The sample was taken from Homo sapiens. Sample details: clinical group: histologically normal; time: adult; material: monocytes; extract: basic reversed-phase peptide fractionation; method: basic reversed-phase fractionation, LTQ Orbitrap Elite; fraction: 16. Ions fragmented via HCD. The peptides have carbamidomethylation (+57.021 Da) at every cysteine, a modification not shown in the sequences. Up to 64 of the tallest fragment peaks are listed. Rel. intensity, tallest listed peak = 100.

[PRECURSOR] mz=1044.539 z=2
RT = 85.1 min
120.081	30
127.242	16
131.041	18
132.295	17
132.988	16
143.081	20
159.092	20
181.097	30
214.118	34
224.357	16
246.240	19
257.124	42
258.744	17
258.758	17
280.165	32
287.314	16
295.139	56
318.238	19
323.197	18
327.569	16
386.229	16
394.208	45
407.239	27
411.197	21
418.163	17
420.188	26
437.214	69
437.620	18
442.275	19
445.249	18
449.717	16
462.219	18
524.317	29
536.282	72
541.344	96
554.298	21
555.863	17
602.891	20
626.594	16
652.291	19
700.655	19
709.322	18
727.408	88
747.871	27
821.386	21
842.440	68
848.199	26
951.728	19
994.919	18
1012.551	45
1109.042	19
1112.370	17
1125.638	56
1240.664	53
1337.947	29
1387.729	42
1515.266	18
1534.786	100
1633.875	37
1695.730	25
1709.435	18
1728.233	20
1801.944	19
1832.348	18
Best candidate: (carb)-VNPTVFFDIAVDGEPLGRV - confident, 99%
PTMs: carbamylation on the N-terminus; Molecular formula: C95H146N24O29; Calculated mass: 2087.0688 Da; Explained intensity: 47%; Bond coverage: 11 of 18; Neutral mass: 2087.063 Da; Order not fixed by the main ion series: P3-T4, A10-V11, G13-E14, P15-V19
Fragment assignments:
1534.786,y14
541.344,y5
727.408,y7
536.282,b5-H2O
437.214,b4-H2O
842.440,y8
1125.638,y11
1240.664,y12
1012.551,y10
257.124,b2
1387.729,y13
1633.875,y15
120.081,F immonium
524.317,y5-NH3
554.298,b5
143.081,b1
445.249,internal-PTVF